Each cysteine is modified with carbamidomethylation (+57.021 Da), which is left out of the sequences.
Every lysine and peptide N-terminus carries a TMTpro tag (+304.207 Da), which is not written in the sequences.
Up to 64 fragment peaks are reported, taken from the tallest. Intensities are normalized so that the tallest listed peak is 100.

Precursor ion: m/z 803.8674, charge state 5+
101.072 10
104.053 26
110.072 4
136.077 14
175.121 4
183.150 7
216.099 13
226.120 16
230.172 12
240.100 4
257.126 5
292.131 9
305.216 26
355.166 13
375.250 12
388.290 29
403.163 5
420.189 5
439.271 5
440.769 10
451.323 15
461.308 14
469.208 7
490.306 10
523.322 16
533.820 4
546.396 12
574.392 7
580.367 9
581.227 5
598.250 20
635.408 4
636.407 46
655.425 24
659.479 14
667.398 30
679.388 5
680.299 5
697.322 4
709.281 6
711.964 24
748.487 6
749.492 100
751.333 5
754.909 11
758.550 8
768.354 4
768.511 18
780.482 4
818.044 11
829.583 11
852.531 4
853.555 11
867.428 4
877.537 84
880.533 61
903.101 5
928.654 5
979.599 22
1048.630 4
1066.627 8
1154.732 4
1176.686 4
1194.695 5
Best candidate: AFLLMVSQYQQPQENEVAVLLKPISEK, firm
Modified residues: only the fixed ones
Chemical formula: C165[13C]21H303N37[15N]6O51S
Monoisotopic mass: 4014.2685 Da
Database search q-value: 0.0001
Source protein: Adenylyl cyclase-associated protein 2 (Cap2, Q9CYT6)
Protein positions: 87-113
Species: Mus musculus
Stretches of unproven order: A1-F2, Y9-E16
Fragment assignments: y(1) at 451.32; y(2) at 580.37; y(3) at 667.40; y(4) at 780.48; y(5) at 877.54; y(5)^2 at 439.27; y(6)^2 at 655.43; y(7)^2 at 711.96; y(8)^2 at 768.51; y(9)^2 at 818.04; y(10)^2 at 853.56; y(11)^2 at 903.10; b(2) at 523.32; b(3) at 636.41; b(4) at 749.49; b(5) at 880.53; b(6) at 979.60; b(7) at 1066.63; b(8) at 1194.70; b(7)-18 at 1048.63; b(8)-18 at 1176.69; internal-SQ at 216.10; internal-QP at 226.12; internal-QQ at 257.13; internal-QY at 292.13; internal-PQE at 355.17; internal-QYQ at 420.19; internal-PQEN at 469.21; internal-LK at 546.40; internal-PQENE at 598.25; internal-LLK at 659.48; internal-PQENEV at 697.32; internal-VLLK at 758.55; imm Q at 101.07; imm M at 104.05; imm Y at 136.08; cleaved tag at 305.22

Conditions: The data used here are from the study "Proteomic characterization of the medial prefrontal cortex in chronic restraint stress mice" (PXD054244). The biological source of the sample is Mus musculus. Sample details: material: medial prefrontal cortex. The sample was digested using trypsin. Instrument of acquisition: Orbitrap Fusion Lumos.